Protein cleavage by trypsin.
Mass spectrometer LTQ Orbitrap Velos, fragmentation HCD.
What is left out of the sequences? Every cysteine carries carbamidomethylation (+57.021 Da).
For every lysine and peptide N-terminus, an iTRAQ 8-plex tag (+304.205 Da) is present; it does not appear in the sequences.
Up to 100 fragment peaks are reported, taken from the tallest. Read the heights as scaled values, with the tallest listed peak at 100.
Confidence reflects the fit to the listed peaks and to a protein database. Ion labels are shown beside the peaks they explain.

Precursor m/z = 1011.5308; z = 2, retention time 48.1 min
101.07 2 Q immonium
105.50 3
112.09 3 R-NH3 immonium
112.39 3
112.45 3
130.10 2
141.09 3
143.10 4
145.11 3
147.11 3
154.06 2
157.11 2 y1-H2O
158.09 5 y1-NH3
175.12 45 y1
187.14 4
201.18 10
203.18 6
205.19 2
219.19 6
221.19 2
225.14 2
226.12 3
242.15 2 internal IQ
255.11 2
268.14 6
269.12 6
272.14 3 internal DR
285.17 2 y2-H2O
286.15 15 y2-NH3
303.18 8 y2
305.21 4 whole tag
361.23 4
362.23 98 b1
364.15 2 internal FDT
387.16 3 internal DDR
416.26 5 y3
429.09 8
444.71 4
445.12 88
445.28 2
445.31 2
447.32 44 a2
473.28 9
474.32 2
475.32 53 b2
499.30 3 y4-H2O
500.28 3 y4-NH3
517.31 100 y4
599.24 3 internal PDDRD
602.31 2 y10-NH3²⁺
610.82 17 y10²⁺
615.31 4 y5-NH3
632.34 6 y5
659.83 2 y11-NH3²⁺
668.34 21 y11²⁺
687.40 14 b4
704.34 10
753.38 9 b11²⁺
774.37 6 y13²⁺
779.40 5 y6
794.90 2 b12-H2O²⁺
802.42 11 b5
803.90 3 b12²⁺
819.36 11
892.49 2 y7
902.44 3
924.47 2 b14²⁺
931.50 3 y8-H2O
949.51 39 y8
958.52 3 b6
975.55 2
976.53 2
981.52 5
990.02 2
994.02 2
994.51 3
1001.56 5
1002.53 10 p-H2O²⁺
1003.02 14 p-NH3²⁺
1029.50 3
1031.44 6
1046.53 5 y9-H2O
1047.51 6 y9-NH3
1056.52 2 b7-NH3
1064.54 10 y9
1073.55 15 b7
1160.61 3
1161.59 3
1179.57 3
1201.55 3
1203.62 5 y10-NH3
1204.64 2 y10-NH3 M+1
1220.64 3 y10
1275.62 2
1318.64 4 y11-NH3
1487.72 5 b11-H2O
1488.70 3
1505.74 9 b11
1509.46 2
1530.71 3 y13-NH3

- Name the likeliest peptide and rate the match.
  GIPDDRDGLFDTIQR [0.99]